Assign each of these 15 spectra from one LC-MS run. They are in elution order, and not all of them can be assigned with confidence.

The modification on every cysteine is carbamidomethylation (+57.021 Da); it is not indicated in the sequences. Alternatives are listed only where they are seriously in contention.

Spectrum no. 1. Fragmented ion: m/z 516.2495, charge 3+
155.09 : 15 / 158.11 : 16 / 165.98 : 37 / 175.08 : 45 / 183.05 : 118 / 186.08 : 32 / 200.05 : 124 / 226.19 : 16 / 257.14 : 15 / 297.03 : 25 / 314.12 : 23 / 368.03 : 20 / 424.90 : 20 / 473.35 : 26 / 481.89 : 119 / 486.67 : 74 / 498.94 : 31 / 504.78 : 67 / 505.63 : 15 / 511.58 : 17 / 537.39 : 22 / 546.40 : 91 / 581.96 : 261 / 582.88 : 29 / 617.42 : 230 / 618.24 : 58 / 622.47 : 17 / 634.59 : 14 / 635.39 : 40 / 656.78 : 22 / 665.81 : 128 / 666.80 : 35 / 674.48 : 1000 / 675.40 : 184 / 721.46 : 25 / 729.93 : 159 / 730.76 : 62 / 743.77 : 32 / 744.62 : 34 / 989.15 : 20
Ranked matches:
1. AQNAAENGRPYAER	0.99
Modifications: none | Organism: Methylorubrum extorquens
Fragment assignments:
674.48: y12++
581.96: y10++
617.42: y11++
665.81: y12-NH3++ or y12-H2O++
200.05: b2
481.89: y8++
183.05: b2-NH3
546.40: y9++
175.08: y1
635.39: y5
297.03: b3-NH3
314.12: b3
537.39: y9-H2O++
368.03: b4-NH3

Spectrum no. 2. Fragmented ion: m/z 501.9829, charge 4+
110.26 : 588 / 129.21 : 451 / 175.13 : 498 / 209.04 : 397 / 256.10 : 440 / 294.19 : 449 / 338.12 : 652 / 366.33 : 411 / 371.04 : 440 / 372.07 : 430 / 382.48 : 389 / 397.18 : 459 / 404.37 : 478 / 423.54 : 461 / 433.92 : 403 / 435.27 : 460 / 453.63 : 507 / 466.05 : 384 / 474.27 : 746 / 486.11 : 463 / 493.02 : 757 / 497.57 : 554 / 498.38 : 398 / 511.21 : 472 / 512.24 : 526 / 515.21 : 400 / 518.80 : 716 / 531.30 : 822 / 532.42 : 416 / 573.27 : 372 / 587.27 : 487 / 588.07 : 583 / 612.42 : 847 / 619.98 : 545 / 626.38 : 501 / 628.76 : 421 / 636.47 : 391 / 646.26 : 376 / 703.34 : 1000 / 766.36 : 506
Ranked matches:
1. QRIVDHDGDHEGDGGIER	0.99
Modifications: none
Fragment assignments:
703.34: y7
612.42: b5
531.30: y5
474.27: y4
518.80: b9++
497.57: precursor-H2O++++
766.36: b14++
175.13: y1
587.27: b10++
628.76: y12++
646.26: y6

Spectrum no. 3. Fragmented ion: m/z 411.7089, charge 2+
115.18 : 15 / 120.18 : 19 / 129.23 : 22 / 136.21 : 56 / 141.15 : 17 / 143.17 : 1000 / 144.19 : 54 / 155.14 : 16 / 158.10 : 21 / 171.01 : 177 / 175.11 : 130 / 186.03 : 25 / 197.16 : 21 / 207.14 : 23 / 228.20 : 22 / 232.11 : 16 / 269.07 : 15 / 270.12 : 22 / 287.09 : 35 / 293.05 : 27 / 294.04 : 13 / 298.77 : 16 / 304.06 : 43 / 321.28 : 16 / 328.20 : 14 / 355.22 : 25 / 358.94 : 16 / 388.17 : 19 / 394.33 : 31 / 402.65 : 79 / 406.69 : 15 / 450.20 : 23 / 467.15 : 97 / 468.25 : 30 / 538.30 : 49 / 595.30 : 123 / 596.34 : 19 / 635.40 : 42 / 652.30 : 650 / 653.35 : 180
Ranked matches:
1. GLGGAYER	0.99
Modifications: none
Fragment assignments:
143.17: a2
652.30: y6
653.35: y6 M+1
171.01: b2
175.11: y1
595.30: y5
467.15: y3
136.21: imm. Y
538.30: y4
304.06: y2
635.40: y6-NH3
287.09: y2-NH3
468.25: y3 M+1
450.20: y3-NH3
228.20: b3
158.10: y1-NH3
596.34: y5 M+1

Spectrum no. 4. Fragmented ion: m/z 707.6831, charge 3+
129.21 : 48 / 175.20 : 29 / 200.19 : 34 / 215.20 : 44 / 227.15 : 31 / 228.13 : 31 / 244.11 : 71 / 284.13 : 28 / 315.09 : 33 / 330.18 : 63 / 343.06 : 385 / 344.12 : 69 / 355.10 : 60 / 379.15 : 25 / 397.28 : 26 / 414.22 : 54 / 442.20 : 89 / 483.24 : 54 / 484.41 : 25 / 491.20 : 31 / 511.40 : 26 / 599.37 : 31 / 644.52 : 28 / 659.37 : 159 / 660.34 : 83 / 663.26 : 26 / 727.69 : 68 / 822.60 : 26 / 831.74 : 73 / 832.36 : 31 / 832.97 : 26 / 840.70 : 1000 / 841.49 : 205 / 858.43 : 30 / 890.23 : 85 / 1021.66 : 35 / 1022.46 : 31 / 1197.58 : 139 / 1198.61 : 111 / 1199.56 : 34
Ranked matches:
1. VDQVPEGAKPNGAAQPAGSGDR	0.99
Modifications: none
Fragment assignments:
840.70: y18++
343.06: b3
659.37: y7
1197.58: y13
1198.61: y13 M+1
442.20: b4
890.23: y19++
660.34: y7 M+1
414.22: a4
215.20: b2
1021.66: b10
315.09: a3
491.20: y5
599.37: y13++
858.43: y9
175.20: y1
663.26: y14++

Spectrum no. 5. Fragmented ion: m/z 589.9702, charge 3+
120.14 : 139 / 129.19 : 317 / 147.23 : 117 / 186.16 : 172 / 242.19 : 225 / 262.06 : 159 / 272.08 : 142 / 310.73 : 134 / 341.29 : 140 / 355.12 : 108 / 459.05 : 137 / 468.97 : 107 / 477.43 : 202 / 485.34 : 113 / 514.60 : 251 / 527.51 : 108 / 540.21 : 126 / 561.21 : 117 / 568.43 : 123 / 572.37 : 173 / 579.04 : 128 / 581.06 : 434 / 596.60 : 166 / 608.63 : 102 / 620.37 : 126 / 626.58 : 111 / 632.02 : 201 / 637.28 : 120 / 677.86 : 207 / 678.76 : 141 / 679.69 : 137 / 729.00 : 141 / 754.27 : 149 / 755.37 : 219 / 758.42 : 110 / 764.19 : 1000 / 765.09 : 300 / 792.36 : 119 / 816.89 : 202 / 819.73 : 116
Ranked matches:
1. IQATYGRDSVGGITSSR	0.90
Modifications: none
Fragment assignments:
764.19: y15++
242.19: b2
677.86: y13++
596.60: y12++
262.06: y2
754.27: b15++
310.73: y6++
620.37: y6

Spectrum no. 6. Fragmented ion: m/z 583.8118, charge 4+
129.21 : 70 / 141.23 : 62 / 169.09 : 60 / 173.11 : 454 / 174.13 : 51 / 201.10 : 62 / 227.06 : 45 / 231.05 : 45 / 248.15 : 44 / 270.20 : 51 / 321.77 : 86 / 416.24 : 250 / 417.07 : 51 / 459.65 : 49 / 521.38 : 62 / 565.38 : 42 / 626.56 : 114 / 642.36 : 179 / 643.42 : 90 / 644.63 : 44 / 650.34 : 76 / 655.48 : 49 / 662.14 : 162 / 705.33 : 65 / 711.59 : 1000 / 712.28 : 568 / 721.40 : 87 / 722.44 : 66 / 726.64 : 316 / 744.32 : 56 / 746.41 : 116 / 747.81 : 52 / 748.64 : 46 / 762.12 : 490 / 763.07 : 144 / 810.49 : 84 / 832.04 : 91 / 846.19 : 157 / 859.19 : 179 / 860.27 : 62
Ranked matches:
1. SIGLGRPGGRIEEEAPAPEPATK	0.90
Modifications: none | Organism: Methylorubrum extorquens
Fragment assignments:
711.59: y21+++
762.12: b15++
173.11: a2
726.64: b14++
416.24: y4
642.36: y6
662.14: b13++
846.19: b17++
643.42: y6 M+1
721.40: b8-NH3
321.77: y6++
810.49: y8 or b16++
201.10: b2
417.07: y4 M+1
231.05: y2-NH3
248.15: y2

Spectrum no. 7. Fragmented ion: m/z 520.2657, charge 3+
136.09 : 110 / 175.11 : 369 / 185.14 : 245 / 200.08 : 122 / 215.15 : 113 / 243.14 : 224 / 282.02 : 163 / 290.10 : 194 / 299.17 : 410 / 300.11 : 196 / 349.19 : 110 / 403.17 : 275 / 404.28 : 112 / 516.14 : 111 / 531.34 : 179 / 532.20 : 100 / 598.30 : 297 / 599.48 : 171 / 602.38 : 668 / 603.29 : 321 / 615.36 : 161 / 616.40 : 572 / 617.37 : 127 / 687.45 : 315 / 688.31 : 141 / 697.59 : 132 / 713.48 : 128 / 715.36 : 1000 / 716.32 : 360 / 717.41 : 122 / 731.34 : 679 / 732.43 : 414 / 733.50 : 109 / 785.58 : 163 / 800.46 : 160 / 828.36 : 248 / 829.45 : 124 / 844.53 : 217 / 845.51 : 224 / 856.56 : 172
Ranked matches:
1. RDGEGTVIEAQLDR	0.99
Modifications: none | Organism: Methylorubrum extorquens
Fragment assignments:
715.36: b7
731.34: y6
602.38: y5
732.43: y6 M+1
175.11: y1
716.32: b7 M+1
603.29: y5 M+1
598.30: b6-H2O
403.17: y3
828.36: b8
844.53: y7
290.10: y2
531.34: y4
829.45: b8 M+1
349.19: b7-H2O++

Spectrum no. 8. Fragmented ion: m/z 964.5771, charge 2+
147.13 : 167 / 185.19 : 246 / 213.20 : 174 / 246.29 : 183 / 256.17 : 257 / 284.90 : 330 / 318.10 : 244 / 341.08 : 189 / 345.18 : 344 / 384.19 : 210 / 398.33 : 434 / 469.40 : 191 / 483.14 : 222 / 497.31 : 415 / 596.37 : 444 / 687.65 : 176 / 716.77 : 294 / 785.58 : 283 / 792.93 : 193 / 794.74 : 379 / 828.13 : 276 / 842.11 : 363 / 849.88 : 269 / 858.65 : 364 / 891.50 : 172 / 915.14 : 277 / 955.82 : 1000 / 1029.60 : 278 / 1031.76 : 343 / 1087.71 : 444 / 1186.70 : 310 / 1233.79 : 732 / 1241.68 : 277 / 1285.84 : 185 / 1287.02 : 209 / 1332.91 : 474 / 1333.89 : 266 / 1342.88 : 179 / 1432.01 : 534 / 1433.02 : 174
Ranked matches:
1. VLQGVVVSDKTDKTIVVK	0.99
Modifications: none | Organism: Methylorubrum extorquens
Fragment assignments:
955.82: precursor-H2O++
1233.79: y11
1432.01: y13
1332.91: y12
596.37: b6
398.33: b4
497.31: b5
794.74: y15++
858.65: y16++
842.11: b16++
345.18: y3
1031.76: y9
716.77: y13++
785.58: y7-NH3 or y15-H2O++
915.14: y17++
1241.68: b12
1333.89: y12 M+1
185.19: a2
469.40: a5
341.08: b3
246.29: y2
687.65: y6
213.20: b2
1433.02: y13 M+1
891.50: b17++
147.13: y1

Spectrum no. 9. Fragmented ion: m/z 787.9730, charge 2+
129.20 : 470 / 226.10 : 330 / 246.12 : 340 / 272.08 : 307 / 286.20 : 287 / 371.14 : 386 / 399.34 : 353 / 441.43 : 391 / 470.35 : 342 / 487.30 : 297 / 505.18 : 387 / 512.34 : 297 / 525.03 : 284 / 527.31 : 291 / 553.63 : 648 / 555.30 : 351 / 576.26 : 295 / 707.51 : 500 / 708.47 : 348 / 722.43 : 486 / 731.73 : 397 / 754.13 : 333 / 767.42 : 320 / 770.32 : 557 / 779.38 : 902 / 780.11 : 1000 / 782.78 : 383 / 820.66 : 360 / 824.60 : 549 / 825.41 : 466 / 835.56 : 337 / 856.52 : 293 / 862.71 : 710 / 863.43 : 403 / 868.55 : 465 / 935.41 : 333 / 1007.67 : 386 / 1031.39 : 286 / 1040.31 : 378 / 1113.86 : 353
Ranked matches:
1. IAGLDRIEPKPLPR	0.90
Modifications: none | Organism: Methylorubrum extorquens
Fragment assignments:
779.38: precursor-H2O++
553.63: y9++
707.51: y6
868.55: b8
731.73: y13++
470.35: b5
272.08: y2

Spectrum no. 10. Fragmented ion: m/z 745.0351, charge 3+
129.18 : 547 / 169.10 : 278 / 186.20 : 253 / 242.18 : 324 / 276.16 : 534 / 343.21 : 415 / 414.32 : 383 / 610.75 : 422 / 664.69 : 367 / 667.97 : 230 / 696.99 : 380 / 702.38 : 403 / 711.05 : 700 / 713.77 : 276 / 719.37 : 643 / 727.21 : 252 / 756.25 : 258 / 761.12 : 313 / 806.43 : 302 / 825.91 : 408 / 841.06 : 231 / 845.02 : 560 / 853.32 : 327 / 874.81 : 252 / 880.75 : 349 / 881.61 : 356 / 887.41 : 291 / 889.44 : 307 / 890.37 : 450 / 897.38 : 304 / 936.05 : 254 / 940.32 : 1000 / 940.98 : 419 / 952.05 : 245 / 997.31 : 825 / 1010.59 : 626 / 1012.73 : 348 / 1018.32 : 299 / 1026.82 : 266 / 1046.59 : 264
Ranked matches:
1. AGIITEEMIYVAHRENACR	0.90
Modifications: only the fixed ones | Organism: Methylorubrum extorquens
Fragment assignments:
940.32: y15++
129.18: b2
610.75: b11++
702.38: y17+++
664.69: y16+++
242.18: b3
889.44: y14++

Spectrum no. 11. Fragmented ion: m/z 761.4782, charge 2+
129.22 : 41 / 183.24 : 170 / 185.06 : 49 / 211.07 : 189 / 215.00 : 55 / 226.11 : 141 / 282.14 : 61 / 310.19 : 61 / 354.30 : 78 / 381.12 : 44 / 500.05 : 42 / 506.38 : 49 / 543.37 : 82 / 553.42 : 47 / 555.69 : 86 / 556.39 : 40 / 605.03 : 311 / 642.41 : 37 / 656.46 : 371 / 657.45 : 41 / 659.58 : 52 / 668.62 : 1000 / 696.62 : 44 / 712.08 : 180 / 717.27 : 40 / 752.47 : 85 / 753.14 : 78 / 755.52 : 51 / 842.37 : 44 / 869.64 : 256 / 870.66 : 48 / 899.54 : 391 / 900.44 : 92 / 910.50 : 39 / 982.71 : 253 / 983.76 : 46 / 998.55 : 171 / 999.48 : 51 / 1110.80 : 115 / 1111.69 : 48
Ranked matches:
1. VSPQKLNLVAALIR	0.99
Modifications: none | Organism: Methylorubrum extorquens
Fragment assignments:
668.62: y12++
869.64: y8
982.71: y9
712.08: y13++
1110.80: y10
752.47: precursor-H2O++
543.37: y5
755.52: y7
1111.69: y10 M+1
870.66: y8 M+1
983.76: y9 M+1
642.41: y6

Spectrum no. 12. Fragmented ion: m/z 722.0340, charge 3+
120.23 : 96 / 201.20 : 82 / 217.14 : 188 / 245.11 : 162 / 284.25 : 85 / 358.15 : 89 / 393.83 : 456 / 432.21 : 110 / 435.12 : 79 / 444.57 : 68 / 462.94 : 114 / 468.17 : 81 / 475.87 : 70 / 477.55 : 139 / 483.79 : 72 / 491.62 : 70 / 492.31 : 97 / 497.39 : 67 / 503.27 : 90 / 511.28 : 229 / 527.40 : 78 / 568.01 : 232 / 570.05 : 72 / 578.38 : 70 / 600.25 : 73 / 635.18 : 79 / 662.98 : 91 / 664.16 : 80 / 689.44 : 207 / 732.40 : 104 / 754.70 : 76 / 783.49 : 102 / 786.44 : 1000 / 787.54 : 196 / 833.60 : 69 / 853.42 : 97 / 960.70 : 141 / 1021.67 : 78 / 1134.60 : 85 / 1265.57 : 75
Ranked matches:
1. MIPWEHLDTAAIPGEAGSLR	0.90
Modifications: none
Fragment assignments:
786.44: y8
393.83: y8++
689.44: y7
787.54: y8 M+1
217.14: a2
245.11: b2
960.70: y18++
432.21: y4
503.27: y5
358.15: y3-NH3
754.70: y15++
1265.57: b11

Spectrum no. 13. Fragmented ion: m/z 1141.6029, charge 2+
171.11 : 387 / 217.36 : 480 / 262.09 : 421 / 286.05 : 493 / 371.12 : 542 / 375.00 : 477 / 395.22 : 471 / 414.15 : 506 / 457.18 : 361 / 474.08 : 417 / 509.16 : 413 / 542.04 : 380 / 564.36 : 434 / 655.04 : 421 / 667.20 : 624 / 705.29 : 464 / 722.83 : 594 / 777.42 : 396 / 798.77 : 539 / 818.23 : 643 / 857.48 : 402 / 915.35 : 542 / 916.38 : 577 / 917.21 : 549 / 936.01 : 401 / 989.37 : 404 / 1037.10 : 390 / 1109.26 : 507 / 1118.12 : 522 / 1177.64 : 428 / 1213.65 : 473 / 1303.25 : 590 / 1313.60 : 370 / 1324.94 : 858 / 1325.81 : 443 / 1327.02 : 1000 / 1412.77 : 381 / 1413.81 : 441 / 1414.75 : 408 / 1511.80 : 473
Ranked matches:
1. VVITGLGMVSPLGGSVEHTWSR	0.60
2. anything else	0.40
Fragment assignments:
1511.80: y14
395.22: b4-H2O
262.09: y2
171.11: a2
1412.77: y13

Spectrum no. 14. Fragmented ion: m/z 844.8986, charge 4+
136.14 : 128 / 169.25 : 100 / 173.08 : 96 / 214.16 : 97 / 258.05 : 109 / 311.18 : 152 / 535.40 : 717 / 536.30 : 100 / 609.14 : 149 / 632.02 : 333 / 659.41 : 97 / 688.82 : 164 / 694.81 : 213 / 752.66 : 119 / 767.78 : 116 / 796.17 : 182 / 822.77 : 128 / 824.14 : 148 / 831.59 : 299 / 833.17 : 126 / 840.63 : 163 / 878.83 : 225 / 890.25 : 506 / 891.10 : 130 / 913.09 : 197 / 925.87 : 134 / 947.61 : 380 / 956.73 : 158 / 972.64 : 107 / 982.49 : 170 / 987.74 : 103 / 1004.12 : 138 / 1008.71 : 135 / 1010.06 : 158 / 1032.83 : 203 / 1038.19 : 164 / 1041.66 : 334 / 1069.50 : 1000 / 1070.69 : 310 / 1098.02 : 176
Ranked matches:
1. DMKGEEHTVSFAEEAYSLGLLPGYEFETAR	0.90
Modifications: none
Fragment assignments:
1069.50: y9
535.40: y9++
947.61: b17-H2O++
1041.66: b19++
1070.69: y9 M+1
831.59: b15++
694.81: b19+++
913.09: b16++
796.17: b14++
1098.02: b20++
982.49: y26+++
840.63: precursor-H2O++++
956.73: b17++
609.14: b16+++
1004.12: b18-H2O++
136.14: imm. Y
972.64: y8

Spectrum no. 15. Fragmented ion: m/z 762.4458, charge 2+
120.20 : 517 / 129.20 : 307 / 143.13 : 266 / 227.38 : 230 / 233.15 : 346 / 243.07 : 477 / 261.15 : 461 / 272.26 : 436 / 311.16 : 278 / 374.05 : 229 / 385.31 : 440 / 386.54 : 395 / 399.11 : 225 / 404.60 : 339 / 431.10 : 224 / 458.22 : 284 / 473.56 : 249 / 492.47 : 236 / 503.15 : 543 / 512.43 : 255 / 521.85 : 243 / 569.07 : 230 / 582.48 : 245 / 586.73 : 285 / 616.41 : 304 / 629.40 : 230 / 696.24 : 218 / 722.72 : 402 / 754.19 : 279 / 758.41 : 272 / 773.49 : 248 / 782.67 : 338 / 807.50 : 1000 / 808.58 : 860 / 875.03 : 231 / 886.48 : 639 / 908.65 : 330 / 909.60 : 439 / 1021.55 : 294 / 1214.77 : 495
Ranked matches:
1. FLLELTPPLDLPR	0.99
Modifications: none
Fragment assignments:
807.50: y7
261.15: b2
385.31: y3
272.26: y2
233.15: a2
404.60: y7++
908.65: y8
616.41: b5
1021.55: y9

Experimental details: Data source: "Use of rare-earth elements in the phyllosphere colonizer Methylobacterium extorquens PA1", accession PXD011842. The sample under study is from Methylorubrum extorquens PA1. Recorded for this sample: strain: PA1; material: bacterial cells. The enzyme used for digestion was trypsin. Instrument: Orbitrap Fusion (fragmentation by HCD). Low-resolution MS/MS; allow 0.5 m/z on fragment masses.